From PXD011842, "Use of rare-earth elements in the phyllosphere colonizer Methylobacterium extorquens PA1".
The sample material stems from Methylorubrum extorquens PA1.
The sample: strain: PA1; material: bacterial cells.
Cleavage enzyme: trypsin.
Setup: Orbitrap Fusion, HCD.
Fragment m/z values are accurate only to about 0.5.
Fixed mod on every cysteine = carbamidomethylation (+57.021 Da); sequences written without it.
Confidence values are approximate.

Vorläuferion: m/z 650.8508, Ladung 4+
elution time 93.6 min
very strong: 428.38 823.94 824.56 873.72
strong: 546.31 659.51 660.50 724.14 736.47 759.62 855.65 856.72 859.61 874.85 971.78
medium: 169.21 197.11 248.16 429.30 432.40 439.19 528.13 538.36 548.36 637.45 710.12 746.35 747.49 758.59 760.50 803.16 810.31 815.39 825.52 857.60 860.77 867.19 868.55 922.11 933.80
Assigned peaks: 248.16 = y2, 428.38 = y8²⁺, 432.40 = y4, 546.31 = y5, 637.45 = b6, 659.51 = y6, 660.50 = y6 iso1, 724.14 = b13²⁺ or b20³⁺, 736.47 = b7, 746.35 = y14²⁺, 747.49 = b21³⁺, 758.59 = y7, 759.62 = b14²⁺, 803.16 = y15²⁺, 823.94 = b15²⁺, 855.65 = y8, 856.72 = y8 iso1, 873.72 = b16²⁺, 922.11 = b17²⁺, 971.78 = b18²⁺
Top hit: TLDHGLVMELAEHAEVPVINALTK
Assignment confidence: very strong, 99%
Formula: C115H190N30O36S
Precursor error: +2.4 ppm
Matched intensity: 67%
Bond coverage: 13 of 23
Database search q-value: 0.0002
Neutral mass: 2599.374 Da